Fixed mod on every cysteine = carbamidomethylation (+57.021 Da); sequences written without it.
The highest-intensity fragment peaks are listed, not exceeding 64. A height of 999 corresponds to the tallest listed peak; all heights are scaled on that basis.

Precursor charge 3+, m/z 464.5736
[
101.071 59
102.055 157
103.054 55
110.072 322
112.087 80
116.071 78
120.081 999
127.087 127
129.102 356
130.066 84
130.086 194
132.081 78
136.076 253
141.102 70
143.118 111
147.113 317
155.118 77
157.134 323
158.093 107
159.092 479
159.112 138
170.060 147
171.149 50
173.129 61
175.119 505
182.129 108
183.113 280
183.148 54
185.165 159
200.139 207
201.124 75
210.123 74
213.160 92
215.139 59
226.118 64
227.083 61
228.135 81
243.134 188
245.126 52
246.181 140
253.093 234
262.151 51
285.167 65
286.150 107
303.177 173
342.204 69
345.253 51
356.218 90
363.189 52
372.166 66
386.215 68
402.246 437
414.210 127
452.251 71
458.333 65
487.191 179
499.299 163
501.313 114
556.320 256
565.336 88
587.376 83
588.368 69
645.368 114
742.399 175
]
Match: AYHDLFGSVVQR 99%
Molecular formula: C63H94N18O18
Mass error: -0.3 ppm
Bond coverage: 7 of 11
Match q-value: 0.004
Neutral mass: 1390.699 Da
Stretches of unproven order: A1-H3, L5-F6, G7-S8
Interpreted peaks:
[
101.071 59 <imm. Q>
102.055 157 <unassigned>
103.054 55 <unassigned>
110.072 322 <imm. H>
112.087 80 <imm. R-17>
116.071 78 <unassigned>
120.081 999 <imm. F>
127.087 127 <unassigned>
129.102 356 <unassigned>
130.066 84 <unassigned>
130.086 194 <unassigned>
132.081 78 <unassigned>
136.076 253 <imm. Y>
141.102 70 <unassigned>
143.118 111 <unassigned>
147.113 317 <unassigned>
155.118 77 <unassigned>
157.134 323 <unassigned>
158.093 107 <y1-17>
159.092 479 <unassigned>
159.112 138 <unassigned>
170.060 147 <unassigned>
171.149 50 <unassigned>
173.129 61 <unassigned>
175.119 505 <y1>
182.129 108 <unassigned>
183.113 280 <unassigned>
183.148 54 <unassigned>
185.165 159 <unassigned>
200.139 207 <unassigned>
201.124 75 <unassigned>
210.123 74 <unassigned>
213.160 92 <unassigned>
215.139 59 <unassigned>
226.118 64 <unassigned>
227.083 61 <unassigned>
228.135 81 <unassigned>
243.134 188 <unassigned>
245.126 52 <unassigned>
246.181 140 <unassigned>
253.093 234 <unassigned>
262.151 51 <unassigned>
285.167 65 <y2-18>
286.150 107 <y2-17>
303.177 173 <y2>
342.204 69 <unassigned>
345.253 51 <unassigned>
356.218 90 <unassigned>
363.189 52 <unassigned>
372.166 66 <b3>
386.215 68 <unassigned>
402.246 437 <y3>
414.210 127 <unassigned>
452.251 71 <unassigned>
458.333 65 <unassigned>
487.191 179 <b4>
499.299 163 <unassigned>
501.313 114 <y4>
556.320 256 <unassigned>
565.336 88 <unassigned>
587.376 83 <unassigned>
588.368 69 <unassigned>
645.368 114 <y6>
742.399 175 <unassigned>
]

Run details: Peptides were generated by digestion with trypsin. Method used for fragmentation: HCD.